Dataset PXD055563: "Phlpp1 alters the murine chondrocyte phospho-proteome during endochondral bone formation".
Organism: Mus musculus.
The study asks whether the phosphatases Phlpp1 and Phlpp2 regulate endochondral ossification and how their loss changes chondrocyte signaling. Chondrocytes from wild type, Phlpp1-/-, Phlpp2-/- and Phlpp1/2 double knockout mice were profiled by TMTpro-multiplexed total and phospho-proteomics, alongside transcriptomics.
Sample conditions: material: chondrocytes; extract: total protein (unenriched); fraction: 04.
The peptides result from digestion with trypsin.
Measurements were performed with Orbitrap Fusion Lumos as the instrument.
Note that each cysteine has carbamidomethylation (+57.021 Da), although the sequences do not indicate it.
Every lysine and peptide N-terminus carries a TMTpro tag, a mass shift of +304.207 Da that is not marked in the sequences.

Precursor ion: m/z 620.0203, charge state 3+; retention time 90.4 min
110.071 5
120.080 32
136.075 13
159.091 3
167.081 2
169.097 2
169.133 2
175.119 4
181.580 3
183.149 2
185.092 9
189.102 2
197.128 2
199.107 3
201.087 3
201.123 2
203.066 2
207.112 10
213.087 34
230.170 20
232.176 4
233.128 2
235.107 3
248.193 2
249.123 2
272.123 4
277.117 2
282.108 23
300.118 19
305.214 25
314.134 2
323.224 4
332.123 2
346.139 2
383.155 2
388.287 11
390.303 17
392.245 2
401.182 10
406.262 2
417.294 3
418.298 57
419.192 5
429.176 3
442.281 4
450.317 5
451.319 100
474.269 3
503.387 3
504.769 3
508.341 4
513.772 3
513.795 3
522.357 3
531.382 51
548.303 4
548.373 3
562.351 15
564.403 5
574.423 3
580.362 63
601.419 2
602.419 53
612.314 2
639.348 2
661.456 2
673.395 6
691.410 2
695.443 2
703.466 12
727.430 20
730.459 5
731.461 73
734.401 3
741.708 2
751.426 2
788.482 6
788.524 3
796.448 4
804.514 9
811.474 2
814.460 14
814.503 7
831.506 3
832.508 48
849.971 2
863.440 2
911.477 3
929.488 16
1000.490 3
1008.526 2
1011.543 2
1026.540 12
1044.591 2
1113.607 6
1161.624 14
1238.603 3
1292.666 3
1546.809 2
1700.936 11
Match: ILAETPDSFEK (near certain)
PTMs: only the fixed ones
Intensity explained: 76%
Bond coverage: 10 of 10
Protein's organism: Mus musculus
Stretches of unproven order: none
Peaks accounted for: imm. F 120.080, PD-28 internal 185.092, TP internal 199.107, AE internal 201.087, DS internal 203.066, SF-28 internal 207.112, PD internal 213.087, SF internal 235.107, FE-28 internal 249.123, FE internal 277.117, PDS-18 internal 282.108, PDS internal 300.118, cleaved tag 305.214, TPD internal 314.134, a1 390.303, b1 418.298, y1 451.319, a2 503.387, y6-18^2 504.769, y6^2 513.772, b2 531.382, y2-18 562.351, a3 574.423, y2 580.362, b3 602.419, a4 703.466, y3 727.430, b4 731.461, y4-18 796.448, a5 804.514, y4 814.460, b5-18 814.503, b5 832.508, y5-18 911.477, y5 929.488, y6-18 1008.526, y6 1026.540, b7 1044.591, b8-18 1113.607